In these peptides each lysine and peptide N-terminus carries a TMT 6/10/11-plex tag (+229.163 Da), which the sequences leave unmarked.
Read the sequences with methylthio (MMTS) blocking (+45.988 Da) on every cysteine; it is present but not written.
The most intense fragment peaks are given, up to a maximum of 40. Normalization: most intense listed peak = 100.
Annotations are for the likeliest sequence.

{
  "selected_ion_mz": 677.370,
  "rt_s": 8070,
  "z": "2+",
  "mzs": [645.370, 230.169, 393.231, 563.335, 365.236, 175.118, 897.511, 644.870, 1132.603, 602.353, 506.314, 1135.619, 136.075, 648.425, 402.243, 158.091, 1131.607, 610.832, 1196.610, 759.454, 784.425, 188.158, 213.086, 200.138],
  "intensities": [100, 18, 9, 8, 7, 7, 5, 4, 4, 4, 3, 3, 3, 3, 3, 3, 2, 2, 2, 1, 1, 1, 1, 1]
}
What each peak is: 175.118 y1 +R | 402.243 y3 +NL | 393.231 b1 +Y | 506.314 b2 +L | 563.335 b3 +G | 158.091 y1-NH3 | 784.425 y7-CH4SO | 897.511 y8-CH4SO | 759.454 b5-CH4SO | 365.236 a1 | 645.370 prec-CH4SO²⁺ | 136.075 Y immonium | 230.169 whole tag
Sequence: YLGLM[Oxidation]ENLR
How sure: 99%
PTMs: oxidation on M5
Formula: C57[13C]4H101N14[15N]O17S
Calculated mass: 1352.7325 Da
Bonds covered: 5 of 8
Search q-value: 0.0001
Residues whose order the peaks leave open: L4-E6, N7-L8

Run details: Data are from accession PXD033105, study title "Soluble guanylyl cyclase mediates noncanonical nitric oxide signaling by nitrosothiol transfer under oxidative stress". The study covers Mus musculus and Rattus norvegicus. Enzyme used for proteolysis: trypsin. Instrument for these spectra: Q Exactive HF.